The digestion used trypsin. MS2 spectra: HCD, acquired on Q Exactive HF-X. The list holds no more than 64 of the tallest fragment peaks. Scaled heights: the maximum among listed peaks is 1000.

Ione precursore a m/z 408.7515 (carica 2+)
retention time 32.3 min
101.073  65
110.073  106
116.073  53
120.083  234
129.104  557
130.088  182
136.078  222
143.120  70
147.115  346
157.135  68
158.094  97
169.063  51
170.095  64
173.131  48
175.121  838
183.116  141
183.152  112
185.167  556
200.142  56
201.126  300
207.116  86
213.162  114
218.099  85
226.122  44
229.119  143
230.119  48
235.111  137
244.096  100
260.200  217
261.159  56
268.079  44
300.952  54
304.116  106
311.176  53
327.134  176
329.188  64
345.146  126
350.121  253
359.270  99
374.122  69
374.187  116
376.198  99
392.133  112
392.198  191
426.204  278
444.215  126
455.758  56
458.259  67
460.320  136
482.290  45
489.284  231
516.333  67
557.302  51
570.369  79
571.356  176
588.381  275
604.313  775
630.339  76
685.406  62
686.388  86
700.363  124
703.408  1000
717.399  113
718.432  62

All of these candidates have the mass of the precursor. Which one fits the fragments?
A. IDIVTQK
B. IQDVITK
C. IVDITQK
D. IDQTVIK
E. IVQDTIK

It's D: IDQTVIK. Matched b and y ions per candidate: 4 for A, 3 for B, 3 for C, 8 for D and 5 for E.

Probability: 99%
Fragment assignments:
101.073: imm(Q)
129.104: y1-H2O
130.088: y1-NH3
147.115: y1
201.126: a2
229.119: b2
260.200: y2
327.134: internal DQT-H2O
329.188: a3
345.146: internal DQT
359.270: y3
444.215: internal DQTV
460.320: y4
557.302: b5
570.369: y5-H2O
571.356: y5-NH3
588.381: y5
686.388: y6-NH3
703.408: y6